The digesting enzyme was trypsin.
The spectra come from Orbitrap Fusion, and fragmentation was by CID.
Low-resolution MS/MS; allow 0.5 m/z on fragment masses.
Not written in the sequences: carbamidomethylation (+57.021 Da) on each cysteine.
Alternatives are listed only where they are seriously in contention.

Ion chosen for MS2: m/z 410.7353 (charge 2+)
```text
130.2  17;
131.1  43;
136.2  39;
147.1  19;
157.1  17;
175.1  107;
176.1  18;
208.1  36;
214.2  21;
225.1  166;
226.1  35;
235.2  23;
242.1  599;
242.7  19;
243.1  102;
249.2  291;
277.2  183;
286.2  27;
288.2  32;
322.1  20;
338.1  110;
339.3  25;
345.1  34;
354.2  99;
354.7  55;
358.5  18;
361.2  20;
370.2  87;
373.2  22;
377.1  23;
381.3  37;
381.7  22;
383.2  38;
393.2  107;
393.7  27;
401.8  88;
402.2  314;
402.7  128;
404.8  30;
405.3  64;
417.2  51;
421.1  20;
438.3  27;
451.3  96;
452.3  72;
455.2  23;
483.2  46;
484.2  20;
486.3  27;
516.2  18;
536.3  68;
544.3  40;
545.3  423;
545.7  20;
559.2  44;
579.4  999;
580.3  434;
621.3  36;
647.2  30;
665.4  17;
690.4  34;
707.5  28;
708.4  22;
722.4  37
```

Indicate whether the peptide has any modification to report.
Negative.

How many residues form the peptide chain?
A total of 7 residues.

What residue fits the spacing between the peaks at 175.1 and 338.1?
Gap 163.0: tyrosine (Y), residue mass 163.1.

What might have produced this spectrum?
LGAQLYR, probability 0.95

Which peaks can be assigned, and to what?
175.1 y1 | 338.1 y2 | 451.3 y3 | 579.4 y4 | 707.5 y6 | 354.2 y6²⁺ | 242.1 b3 | 370.2 b4 | 483.2 b5 | 157.1 y1-H2O | 690.4 y6-NH3 | 225.1 b3-NH3 | 214.2 a3 | 402.2 prec-H2O²⁺ | 402.7 prec-NH3²⁺ | 136.2 Imm-Y | 484.2 b5 isotope | 580.3 y4 isotope